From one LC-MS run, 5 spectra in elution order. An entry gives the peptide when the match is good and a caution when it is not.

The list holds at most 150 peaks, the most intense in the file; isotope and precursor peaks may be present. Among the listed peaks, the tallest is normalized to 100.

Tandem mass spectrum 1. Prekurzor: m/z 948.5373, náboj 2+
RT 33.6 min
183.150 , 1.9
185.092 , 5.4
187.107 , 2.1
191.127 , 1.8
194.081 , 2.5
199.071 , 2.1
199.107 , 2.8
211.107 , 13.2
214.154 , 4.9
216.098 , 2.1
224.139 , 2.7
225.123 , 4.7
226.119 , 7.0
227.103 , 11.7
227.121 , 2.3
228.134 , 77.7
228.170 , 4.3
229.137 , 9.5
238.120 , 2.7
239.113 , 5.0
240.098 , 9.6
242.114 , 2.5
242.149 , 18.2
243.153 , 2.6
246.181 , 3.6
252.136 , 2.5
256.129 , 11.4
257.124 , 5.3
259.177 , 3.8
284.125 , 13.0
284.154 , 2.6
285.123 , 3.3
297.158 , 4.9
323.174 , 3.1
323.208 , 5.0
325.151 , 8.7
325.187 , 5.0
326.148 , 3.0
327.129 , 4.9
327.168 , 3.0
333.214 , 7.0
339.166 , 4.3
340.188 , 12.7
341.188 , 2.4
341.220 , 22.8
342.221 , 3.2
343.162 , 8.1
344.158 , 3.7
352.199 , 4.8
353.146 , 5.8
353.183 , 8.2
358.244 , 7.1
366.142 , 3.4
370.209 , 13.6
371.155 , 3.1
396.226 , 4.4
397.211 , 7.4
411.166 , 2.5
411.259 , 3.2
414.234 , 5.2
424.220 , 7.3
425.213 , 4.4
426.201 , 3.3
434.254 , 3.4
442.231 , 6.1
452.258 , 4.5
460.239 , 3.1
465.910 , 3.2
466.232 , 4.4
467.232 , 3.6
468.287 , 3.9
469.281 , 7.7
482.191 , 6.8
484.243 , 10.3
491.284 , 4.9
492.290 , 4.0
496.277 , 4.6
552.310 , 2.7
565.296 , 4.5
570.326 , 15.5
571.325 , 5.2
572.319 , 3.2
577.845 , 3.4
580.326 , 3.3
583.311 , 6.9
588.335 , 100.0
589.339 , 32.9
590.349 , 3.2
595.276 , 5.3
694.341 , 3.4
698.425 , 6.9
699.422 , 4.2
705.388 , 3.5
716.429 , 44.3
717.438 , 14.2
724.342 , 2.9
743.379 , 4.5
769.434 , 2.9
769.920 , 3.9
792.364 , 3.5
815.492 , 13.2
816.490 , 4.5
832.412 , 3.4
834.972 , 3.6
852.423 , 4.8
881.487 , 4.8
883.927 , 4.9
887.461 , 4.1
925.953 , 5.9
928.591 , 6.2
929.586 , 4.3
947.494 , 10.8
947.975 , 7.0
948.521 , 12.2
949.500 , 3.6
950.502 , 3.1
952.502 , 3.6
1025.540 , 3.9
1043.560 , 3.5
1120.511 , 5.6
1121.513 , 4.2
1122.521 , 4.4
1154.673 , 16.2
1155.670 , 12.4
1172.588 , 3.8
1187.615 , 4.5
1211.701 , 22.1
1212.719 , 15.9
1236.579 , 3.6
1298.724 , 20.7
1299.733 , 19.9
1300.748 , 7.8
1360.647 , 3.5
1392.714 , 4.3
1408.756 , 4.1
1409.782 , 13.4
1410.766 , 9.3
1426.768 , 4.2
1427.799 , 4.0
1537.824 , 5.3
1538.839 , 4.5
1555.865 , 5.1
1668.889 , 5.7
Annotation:
  246.181 y2 +VK
  333.214 y3 +S
  1212.719 y12
  1427.799 y14 +QS
  1555.865 y15 +Q
  834.972 y16++ +L
  228.134 b2 +VQ
  341.220 b3 +L
  469.281 b4 +Q
  228.170 y2-H2O
  1409.782 y14-H2O
  1410.766 y14-NH3
  705.388 y14-H2O++
  1537.824 y15-H2O
  769.434 y15-H2O++
  769.920 y15-NH3++
  211.107 b2-NH3
  323.208 b3-H2O
  452.258 b4-NH3
  216.098 internal-SGA
  226.119 internal-PGA
  326.148 internal-QQS-H2O
  344.158 internal-QQS
  370.209 internal-QLQ
  227.121 internal-PGA isotope
  229.137 b2 isotope
  342.221 b3 isotope
  1538.839 y15-H2O isotope
Best hit: VQLQQSGAELVK[Carbamidomethyl]PGASVK - very low; else VQLQQSGAE[Carbamidomethyl]LVKPGASVK - very low
The doubt is over which residue is modified.

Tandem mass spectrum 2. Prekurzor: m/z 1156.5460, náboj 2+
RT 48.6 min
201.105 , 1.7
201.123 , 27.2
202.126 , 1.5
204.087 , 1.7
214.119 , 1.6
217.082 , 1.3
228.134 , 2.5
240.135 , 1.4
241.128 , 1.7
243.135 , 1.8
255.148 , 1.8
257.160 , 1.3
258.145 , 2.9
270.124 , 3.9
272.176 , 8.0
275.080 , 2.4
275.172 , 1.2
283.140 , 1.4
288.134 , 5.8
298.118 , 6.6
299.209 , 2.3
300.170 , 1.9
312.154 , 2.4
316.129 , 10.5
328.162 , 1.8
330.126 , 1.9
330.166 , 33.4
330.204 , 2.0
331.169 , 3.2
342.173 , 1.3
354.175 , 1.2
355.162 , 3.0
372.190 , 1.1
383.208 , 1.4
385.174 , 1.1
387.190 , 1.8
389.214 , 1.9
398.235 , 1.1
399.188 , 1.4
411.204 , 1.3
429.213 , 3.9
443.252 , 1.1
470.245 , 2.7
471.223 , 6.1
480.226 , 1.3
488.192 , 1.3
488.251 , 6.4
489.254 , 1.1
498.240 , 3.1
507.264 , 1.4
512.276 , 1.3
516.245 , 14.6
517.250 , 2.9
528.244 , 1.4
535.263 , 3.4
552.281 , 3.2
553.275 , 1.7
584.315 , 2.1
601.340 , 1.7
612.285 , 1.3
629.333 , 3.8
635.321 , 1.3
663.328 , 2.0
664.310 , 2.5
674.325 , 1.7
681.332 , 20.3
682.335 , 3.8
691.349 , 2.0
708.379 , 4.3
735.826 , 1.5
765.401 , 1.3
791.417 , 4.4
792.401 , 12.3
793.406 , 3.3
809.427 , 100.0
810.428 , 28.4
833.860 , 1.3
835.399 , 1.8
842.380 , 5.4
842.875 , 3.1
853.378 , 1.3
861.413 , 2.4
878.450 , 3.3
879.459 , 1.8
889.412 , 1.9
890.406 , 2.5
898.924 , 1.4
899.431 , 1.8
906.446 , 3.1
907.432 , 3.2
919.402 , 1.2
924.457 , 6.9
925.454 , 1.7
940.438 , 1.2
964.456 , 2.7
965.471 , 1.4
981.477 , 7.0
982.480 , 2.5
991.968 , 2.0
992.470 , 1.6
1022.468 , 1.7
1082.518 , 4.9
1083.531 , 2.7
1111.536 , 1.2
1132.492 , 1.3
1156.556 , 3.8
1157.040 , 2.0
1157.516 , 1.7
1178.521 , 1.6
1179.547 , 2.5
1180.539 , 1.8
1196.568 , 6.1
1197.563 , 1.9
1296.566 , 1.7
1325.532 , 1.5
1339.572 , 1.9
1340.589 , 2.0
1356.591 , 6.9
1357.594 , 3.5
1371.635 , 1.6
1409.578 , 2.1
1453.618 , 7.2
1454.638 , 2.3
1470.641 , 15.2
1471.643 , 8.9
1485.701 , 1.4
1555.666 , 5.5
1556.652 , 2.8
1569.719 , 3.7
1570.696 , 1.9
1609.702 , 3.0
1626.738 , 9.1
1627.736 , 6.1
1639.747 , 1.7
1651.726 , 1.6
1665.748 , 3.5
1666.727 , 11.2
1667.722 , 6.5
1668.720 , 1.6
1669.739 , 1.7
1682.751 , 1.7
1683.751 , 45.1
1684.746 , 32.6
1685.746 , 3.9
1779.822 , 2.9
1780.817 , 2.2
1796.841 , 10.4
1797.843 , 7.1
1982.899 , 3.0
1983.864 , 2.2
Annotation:
  275.172 y2 +QK
  389.214 y3 +N
  552.281 y4 +Y
  1569.719 y13
  1626.738 y14 +G
  1683.751 y15 +G
  842.380 y15++
  1796.841 y16 +I
  898.924 y16++
  1982.899 y17 +W
  991.968 y17++
  201.123 b2 +SL
  330.166 b3 +E
  516.245 b4 +W
  629.333 b5 +I
  257.160 y2-H2O
  258.145 y2-NH3
  372.190 y3-NH3
  1609.702 y14-NH3
  1665.748 y15-H2O
  1666.727 y15-NH3
  833.860 y15-NH3++
  1779.822 y16-NH3
  890.406 y16-NH3++
  312.154 b3-H2O
  498.240 b4-H2O
  488.251 a4
  228.134 internal-IGG
  342.173 internal-GGIN
  411.204 internal-LEW-H2O
  429.213 internal-LEW
  202.126 b2 isotope
  331.169 b3 isotope
  489.254 a4 isotope
  517.250 b4 isotope
  842.875 y15++ isotope
  899.431 y16++ isotope
  992.470 y17++ isotope
  1627.736 y14 isotope
  1667.722 y15-NH3 isotope
  1668.720 y15-NH3 2nd isotope
  1684.746 y15 isotope
  1685.746 y15 2nd isotope
  1780.817 y16-NH3 isotope
  1797.843 y16 isotope
Best hit: SLEWIGGINPNNDITNYNQK plus a sodium ion in place of a proton (+21.982 Da), site not determined - low

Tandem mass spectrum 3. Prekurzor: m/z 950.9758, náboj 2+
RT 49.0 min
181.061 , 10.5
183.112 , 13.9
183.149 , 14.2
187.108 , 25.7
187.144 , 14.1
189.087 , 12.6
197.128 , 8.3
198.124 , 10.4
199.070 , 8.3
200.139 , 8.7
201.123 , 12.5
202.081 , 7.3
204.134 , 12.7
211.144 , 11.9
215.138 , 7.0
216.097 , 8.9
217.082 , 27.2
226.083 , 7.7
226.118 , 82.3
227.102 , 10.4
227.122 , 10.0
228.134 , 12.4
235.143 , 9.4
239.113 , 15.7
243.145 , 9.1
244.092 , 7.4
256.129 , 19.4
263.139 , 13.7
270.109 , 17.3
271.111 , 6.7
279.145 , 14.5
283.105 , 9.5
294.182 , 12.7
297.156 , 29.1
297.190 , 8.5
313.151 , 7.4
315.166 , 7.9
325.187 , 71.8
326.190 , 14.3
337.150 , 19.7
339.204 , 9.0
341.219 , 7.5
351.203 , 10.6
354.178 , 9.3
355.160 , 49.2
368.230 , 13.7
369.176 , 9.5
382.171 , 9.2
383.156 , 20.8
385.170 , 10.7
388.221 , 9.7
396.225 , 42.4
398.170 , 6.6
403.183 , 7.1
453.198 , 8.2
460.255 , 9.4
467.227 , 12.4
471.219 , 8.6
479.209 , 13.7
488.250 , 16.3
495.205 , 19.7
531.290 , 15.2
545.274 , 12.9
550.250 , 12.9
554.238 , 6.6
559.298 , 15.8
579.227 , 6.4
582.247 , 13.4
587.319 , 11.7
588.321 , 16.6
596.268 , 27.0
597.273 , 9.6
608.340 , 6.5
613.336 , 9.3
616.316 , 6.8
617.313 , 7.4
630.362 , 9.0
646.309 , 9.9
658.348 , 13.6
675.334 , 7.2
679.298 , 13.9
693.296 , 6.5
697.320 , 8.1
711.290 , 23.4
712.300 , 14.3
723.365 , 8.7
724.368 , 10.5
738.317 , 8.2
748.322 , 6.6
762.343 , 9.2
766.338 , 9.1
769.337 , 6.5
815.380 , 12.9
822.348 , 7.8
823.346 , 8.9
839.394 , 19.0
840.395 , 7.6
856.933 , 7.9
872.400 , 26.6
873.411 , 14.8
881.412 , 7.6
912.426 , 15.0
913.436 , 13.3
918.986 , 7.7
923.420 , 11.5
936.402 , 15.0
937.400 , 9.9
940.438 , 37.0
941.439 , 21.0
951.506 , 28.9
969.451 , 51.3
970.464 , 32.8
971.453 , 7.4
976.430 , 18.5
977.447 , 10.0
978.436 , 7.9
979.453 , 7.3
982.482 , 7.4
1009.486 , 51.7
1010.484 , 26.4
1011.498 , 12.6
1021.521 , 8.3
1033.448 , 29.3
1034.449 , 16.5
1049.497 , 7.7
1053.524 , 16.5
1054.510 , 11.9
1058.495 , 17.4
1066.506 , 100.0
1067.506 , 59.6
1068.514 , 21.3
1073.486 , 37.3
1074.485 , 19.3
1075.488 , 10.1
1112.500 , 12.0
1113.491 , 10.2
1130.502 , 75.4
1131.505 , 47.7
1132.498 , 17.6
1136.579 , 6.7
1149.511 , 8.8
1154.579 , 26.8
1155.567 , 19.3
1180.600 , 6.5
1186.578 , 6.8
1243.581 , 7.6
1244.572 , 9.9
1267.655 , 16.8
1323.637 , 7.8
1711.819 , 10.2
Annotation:
  204.134 y1 +K[Carbamidomethyl]
  936.402 y7
  1033.448 y8 +P
  1130.502 y9 +P
  1243.581 y10 +L
  297.156 b3 +APQ
  396.225 b4 +V
  658.348 b6 +YV
  187.108 y1-NH3
  388.221 y3-CH4SO
  872.400 y7-CH4SO
  969.451 y8-CH4SO
  1066.506 y9-CH4SO
  1112.500 y9-H2O
  279.145 b3-H2O
  368.230 a4
  630.362 a6
  873.411 y7-CH4SO isotope
  937.400 y7 isotope
  1034.449 y8 isotope
  1067.506 y9-CH4SO isotope
  1068.514 y9-CH4SO 2nd isotope
  1131.505 y9 isotope
  1132.498 y9 2nd isotope
Best hit: APQVYVLPPPEEEM[Oxidation]TK[Carbamidomethyl] - low

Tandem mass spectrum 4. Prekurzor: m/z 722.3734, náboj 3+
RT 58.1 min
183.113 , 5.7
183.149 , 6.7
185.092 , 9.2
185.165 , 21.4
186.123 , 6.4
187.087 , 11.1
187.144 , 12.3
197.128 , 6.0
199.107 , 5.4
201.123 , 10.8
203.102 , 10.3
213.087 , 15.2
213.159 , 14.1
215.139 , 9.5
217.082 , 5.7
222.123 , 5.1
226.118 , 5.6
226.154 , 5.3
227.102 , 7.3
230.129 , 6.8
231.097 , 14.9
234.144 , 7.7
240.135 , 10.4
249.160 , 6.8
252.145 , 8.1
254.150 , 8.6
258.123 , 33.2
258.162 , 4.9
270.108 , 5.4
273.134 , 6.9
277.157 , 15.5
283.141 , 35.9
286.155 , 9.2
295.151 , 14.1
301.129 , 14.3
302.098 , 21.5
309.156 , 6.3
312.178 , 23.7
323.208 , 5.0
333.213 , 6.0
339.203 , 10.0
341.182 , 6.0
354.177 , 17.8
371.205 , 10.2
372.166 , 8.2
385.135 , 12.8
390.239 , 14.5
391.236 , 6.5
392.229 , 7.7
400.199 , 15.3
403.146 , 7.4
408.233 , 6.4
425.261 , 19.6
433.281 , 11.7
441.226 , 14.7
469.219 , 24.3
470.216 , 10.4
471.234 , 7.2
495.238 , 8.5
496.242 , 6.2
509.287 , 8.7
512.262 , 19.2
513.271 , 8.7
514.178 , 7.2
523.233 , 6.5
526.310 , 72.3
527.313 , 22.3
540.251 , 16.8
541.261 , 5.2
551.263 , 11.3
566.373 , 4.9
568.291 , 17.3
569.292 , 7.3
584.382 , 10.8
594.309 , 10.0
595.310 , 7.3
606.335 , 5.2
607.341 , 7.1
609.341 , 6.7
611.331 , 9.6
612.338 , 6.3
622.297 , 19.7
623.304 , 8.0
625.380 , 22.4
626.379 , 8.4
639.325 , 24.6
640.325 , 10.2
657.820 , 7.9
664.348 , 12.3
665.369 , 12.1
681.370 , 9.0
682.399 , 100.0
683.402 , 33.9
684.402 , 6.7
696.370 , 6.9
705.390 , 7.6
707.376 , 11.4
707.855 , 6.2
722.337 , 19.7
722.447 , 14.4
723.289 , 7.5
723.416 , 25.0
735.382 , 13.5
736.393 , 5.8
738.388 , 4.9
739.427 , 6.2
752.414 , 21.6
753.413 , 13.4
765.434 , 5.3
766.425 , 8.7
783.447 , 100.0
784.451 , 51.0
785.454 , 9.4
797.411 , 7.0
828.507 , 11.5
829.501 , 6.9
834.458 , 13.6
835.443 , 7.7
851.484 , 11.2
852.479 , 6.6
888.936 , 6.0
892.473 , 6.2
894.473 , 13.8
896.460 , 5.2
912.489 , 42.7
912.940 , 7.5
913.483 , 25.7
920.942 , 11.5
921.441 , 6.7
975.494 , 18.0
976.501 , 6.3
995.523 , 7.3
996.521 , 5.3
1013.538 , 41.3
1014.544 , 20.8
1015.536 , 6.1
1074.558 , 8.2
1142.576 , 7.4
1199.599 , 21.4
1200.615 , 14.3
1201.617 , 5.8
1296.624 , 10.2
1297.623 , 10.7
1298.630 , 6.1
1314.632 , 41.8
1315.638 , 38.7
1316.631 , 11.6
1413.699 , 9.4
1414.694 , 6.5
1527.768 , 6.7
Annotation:
  312.178 y2 +HR
  425.261 y3 +L
  526.310 y4 +T
  625.380 y5 +V
  682.399 y6 +G
  783.447 y7 +T
  392.229 y7++
  912.489 y8 +E
  1013.538 y9 +T
  1142.576 y10 +E
  1199.599 y11 +G
  1314.632 y12 +N[Deamidated]
  657.820 y12++
  1413.699 y13 +V
  240.135 b3 +APA
  354.177 b4 +N
  540.251 b5 +W
  639.325 b6 +V
  752.414 b7 +L
  851.484 b8 +V
  295.151 y2-NH3
  408.233 y3-NH3
  509.287 y4-NH3
  665.369 y6-NH3
  765.434 y7-H2O
  766.425 y7-NH3
  894.473 y8-H2O
  995.523 y9-H2O
  1296.624 y12-H2O
  222.123 b3-H2O
  523.233 b5-NH3
  622.297 b6-NH3
  735.382 b7-NH3
  834.458 b8-NH3
  512.262 a5
  611.331 a6
  183.113 internal-VT-H2O
  185.165 internal-VL-CO
  187.144 internal-TL-CO
  197.128 internal-TL-H2O
  201.123 internal-VT
  203.102 internal-ET-CO
  213.087 internal-ET-H2O
  213.159 internal-VL
  215.139 internal-TL
  231.097 internal-ET
  258.162 internal-WV-CO
  273.134 internal-NW-CO
  283.141 internal-PAN
  286.155 internal-WV
  301.129 internal-NW
  302.098 internal-N[Deamidated]GE
  372.166 internal-ANW
  400.199 internal-NWV
  403.146 internal-N[Deamidated]GET
  469.219 internal-PANW
  471.234 internal-ANWV
  568.291 internal-PANWV
  681.370 internal-PANWVL
  527.313 y4 isotope
  569.292 internal-PANWV isotope
  612.338 a6 isotope
  623.304 b6-NH3 isotope
  626.379 y5 isotope
  640.325 b6 isotope
  683.402 y6 isotope
  684.402 y6 2nd isotope
  753.413 b7 isotope
  784.451 y7 isotope
  785.454 y7 2nd isotope
  996.521 y9-H2O isotope
  1014.544 y9 isotope
  1297.623 y12-H2O isotope
  1298.630 y12-H2O 2nd isotope
  1315.638 y12 isotope
  1316.631 y12 2nd isotope
  1414.694 y13 isotope
Best hit: APANWVLVN[Deamidated]GETETGVTLHR - high
Formula: C95H149N27O31
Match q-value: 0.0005

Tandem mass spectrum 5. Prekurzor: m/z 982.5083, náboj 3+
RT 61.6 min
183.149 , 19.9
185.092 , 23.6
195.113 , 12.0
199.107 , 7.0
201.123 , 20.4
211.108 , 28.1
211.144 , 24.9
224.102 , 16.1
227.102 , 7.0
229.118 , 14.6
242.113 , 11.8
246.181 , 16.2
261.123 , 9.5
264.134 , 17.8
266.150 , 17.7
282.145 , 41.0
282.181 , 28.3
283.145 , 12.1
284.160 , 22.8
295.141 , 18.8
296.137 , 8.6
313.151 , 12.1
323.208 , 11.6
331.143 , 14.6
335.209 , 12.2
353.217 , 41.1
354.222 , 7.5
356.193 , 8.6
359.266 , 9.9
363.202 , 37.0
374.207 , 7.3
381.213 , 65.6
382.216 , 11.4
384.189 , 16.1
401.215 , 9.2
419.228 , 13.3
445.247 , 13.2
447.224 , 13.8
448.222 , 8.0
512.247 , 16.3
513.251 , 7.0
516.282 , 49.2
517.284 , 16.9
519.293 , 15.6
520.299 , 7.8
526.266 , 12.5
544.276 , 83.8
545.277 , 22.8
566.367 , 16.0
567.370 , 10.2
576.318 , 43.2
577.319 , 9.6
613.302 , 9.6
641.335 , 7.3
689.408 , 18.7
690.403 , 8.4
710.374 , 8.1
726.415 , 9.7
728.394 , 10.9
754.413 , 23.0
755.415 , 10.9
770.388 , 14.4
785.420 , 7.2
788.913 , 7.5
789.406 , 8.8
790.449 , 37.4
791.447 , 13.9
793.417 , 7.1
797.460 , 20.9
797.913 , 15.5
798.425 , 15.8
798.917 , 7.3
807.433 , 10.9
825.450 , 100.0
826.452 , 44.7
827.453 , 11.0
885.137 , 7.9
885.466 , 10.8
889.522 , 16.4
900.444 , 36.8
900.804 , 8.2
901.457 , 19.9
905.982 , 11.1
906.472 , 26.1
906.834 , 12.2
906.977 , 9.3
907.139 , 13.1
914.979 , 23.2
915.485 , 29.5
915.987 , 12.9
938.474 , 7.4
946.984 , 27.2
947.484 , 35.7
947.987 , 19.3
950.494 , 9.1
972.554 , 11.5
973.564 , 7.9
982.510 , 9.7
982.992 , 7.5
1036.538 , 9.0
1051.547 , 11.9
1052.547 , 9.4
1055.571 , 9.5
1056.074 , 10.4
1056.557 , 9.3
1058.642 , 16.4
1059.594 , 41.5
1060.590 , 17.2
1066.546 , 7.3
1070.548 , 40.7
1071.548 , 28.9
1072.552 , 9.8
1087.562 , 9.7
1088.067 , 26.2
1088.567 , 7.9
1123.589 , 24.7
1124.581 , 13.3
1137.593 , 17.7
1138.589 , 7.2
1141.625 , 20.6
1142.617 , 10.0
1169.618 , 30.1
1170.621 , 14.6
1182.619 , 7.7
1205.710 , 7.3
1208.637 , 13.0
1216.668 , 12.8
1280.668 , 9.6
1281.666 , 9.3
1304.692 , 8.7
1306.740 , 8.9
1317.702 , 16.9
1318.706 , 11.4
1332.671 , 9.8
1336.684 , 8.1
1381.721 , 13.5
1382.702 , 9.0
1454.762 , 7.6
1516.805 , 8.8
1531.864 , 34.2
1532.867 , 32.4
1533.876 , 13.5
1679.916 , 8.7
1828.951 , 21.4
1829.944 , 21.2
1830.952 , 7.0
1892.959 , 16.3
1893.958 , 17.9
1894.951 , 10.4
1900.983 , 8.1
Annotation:
  246.181 y2 +VK
  359.266 y3 +L
  519.293 y4 +C[Carbamidomethyl]
  576.318 y5 +G
  689.408 y6 +L
  790.449 y7 +T
  889.522 y8 +V
  1304.692 y13-H2O
  195.113 b2-NH3
  1216.668 b12-H2O
  520.299 y4 isotope
  577.319 y5 isotope
  791.447 y7 isotope
Best hit: KT[Dehydrated]TPPSVYPLAPGC[Carbamidomethyl]GDTTGSSVTLGC[Carbamidomethyl]LVK - very low; else KTTPPSVYPLAPGC[Carbamidomethyl]GDT[Dehydrated]TGSSVTLGC[Carbamidomethyl]LVK - very low; else KTTPPSVYPLAPGC[Carbamidomethyl]GDTT[Dehydrated]GSSVTLGC[Carbamidomethyl]LVK - very low; else KTTPPSVYPLAPGC[Carbamidomethyl]GD[Dehydrated]TTGSSVTLGC[Carbamidomethyl]LVK - very low
The doubt is over which residue is modified.

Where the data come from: The proteins had been digested by trypsin. Spectra were acquired by HCD fragmentation; the instrument was Q Exactive.